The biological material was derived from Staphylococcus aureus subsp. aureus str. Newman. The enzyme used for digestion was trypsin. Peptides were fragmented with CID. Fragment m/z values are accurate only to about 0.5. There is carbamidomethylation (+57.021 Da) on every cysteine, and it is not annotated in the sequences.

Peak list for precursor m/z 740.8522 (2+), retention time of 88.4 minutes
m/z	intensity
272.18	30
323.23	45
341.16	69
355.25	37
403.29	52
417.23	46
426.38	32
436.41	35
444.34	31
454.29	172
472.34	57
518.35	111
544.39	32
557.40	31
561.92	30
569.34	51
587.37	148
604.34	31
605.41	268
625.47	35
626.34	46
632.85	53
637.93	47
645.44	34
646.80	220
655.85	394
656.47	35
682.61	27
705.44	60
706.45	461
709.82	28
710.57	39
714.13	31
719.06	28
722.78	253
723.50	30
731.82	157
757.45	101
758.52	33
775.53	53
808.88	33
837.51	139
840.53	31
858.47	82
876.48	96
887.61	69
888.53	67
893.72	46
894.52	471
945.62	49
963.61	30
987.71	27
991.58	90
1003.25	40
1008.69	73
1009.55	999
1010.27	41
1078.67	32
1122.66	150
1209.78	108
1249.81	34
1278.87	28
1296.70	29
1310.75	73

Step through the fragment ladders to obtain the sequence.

At charge 2+, a precursor m/z of 740.8522 gives a neutral mass of 1479.690 Da.

y ions, from the C-terminus, starting at water plus a proton (19.018):
y 403.29: +384.27 = a gap of unknown composition
y 518.35: +115.06 = D
y 605.41: +87.06 = S
y 706.45: +101.04 = T
y 837.51: +131.06 = M
y 894.52: +57.01 = G
y 1009.55: +115.03 = D
y 1122.66: +113.11 = L/I
y 1209.78: +87.12 = S
y 1310.75: +100.97 = T
What remains between the final y ion and the whole peptide (MH+)? 169.95 = a gap, perhaps A + V, or G + L/I

b-ion ladder, read starting at the N-terminus, from a single proton (1.007):
b 272.18: +271.17 = a gap, perhaps D + R
b 472.34: +200.16 = a gap, perhaps A + E, or L/I + S, or T + V
b 587.37: +115.03 = D
b 775.53: +188.16 = a gap, perhaps G + M, or S + T
b 876.48: +100.95 = T
b 963.61: +87.13 = S
b 1078.67: +115.06 = D
b 1296.70: +218.03 = a gap, perhaps A + F, or A + M(+15.99), or M + S
From the last b ion up to MH+ less water: 165.99 = a gap of unknown composition

What the steps support is {169.95}TSLDGMTSD{218.03}{165.99}; they leave the rest open. L stands for leucine or isoleucine, which have the same mass.

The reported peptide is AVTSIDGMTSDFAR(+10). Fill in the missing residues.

The gap of 169.95 is AV, calculated 170.106.
The gap of 218.03 is FA, calculated 218.106.
The gap of 165.99 is R(+10), calculated 166.109.
Peptide mass: 1479.690 Da (calculated).

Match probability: 0.99
Annotated peaks:
* 1009.55 = y9
* 894.52 = y8
* 706.45 = y6
* 655.85 = y12++
* 605.41 = y5
* 454.29 = b5-H2O
* 731.82 = precursor-H2O++
* 1122.66 = y10
* 587.37 = b6
* 837.51 = y7
* 518.35 = y4
* 1209.78 = y11
* 757.45 = b8-H2O
* 876.48 = b9
* 991.58 = y9-H2O
* 858.47 = b9-H2O
* 1310.75 = y12
* 705.44 = y13++
* 472.34 = b5
* 775.53 = b8
* 403.29 = y3
* 569.34 = b6-H2O
* 945.62 = b10-H2O
* 626.34 = b7-H2O
* 758.52 = b8-H2O isotope
* 1078.67 = b11
* 444.34 = a5
* 272.18 = b3
* 561.92 = y10++
* 963.61 = b10
* 1296.70 = b13